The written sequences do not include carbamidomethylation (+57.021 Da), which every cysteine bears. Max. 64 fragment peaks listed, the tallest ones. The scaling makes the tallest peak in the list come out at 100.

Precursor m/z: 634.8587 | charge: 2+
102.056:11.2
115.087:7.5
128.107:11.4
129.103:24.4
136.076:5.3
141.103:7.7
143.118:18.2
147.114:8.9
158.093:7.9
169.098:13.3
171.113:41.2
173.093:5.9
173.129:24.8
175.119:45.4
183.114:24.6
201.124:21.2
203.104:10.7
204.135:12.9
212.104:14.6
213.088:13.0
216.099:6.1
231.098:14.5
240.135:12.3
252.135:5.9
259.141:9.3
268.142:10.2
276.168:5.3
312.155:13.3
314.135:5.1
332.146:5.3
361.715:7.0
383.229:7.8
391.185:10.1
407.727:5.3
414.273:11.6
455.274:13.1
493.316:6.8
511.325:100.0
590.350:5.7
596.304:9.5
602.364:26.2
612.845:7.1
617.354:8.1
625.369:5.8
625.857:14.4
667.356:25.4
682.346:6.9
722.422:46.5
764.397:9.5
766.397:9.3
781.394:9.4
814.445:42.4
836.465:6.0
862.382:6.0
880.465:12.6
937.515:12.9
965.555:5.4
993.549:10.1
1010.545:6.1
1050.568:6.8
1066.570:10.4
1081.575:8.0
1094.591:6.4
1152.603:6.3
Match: VAAGRPDNVLTR
Estimated probability: 99%
Calculated mass: 1267.6997 Da
Precursor mass error: +2.5 ppm
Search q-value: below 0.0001
Precursor neutral mass: 1267.703 Da
Annotation: 143.118 (a2); 158.093 (y1-NH3); 171.113 (b2); 175.119 (y1); 259.141 (y2-NH3); 276.168 (y2); 407.727 (y7++); 455.274 (b5); 602.364 (y5); 625.857 (parent-H2O++); 667.356 (b7); 781.394 (b8); 814.445 (y7); 880.465 (b9); 965.555 (a10); 993.549 (b10); 1010.545 (y9-NH3); 1081.575 (y10-NH3); 1094.591 (b11)

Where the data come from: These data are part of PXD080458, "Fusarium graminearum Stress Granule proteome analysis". Taxon: Fusarium graminearum. Sample details: extract: stress granule-enriched fraction. The proteins were cleaved with trypsin. The measurements were made on Q Exactive.